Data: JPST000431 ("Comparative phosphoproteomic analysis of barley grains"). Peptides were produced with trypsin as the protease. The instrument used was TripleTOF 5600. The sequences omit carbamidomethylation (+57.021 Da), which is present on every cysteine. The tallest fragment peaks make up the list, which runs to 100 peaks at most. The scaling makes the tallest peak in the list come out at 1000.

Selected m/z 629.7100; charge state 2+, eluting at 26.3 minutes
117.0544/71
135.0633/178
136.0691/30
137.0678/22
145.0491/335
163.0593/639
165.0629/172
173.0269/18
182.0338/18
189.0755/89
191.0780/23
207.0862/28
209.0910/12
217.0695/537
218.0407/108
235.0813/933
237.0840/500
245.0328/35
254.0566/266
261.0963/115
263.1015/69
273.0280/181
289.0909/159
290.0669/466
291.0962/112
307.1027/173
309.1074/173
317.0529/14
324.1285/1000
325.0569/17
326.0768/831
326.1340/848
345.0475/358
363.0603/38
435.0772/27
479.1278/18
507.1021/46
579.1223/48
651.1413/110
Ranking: unassigned